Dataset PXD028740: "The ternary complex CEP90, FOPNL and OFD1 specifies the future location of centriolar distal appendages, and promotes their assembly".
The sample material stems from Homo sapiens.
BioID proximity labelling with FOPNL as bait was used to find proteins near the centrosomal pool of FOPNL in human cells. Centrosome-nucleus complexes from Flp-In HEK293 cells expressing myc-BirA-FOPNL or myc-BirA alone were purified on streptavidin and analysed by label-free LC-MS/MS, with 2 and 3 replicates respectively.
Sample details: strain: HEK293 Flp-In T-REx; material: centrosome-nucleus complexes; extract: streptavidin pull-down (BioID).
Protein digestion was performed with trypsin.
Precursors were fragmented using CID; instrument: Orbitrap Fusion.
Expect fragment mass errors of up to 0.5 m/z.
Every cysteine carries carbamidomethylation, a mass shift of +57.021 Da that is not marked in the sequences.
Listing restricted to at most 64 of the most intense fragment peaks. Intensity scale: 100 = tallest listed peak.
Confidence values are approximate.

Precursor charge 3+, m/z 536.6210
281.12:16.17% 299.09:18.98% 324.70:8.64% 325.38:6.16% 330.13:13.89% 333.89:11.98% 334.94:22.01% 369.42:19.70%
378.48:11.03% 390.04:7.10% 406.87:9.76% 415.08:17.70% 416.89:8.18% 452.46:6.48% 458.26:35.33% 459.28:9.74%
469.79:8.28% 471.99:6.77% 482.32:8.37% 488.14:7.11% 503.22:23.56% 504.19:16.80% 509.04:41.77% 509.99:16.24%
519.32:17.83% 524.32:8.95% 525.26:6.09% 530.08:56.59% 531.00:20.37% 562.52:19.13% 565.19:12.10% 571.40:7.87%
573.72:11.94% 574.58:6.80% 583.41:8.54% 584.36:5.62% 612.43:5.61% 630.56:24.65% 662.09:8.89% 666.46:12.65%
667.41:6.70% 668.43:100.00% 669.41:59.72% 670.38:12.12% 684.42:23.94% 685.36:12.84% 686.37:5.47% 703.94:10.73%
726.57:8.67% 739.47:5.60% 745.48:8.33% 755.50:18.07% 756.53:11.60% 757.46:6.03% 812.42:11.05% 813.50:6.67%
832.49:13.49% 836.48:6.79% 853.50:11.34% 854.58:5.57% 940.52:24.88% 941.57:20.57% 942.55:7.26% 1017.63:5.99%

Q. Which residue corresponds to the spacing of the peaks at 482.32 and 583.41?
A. A difference of 101.09 is observed; it matches threonine (T), residue mass 101.05.

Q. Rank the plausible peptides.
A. RDPITTAGQPLPGER
Estimated confidence: 0.99

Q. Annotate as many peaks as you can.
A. y6++ 334.94 | b7-H2O++ or b3 369.42 | b7++ 378.48 | b8++ 406.87 | y4 458.26 | y4 isotope 459.28 | b4 482.32 | b10++ 519.32 | y5 571.40 | b5 583.41 | y6 668.43 | b6 684.42 | b6 isotope 685.36 | y14++ 726.57 | b7 755.50 | b8 812.42 | b8 isotope 813.50 | y8-NH3 836.48 | y8 853.50 | y8 isotope 854.58 | b9 940.52

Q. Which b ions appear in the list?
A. b4, b5, b6, b7, b8, b9 and b10.

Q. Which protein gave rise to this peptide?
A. Isoform 3 of Ligand-dependent corepressor (LCOR, Q96JN0-3), residues 931 to 945.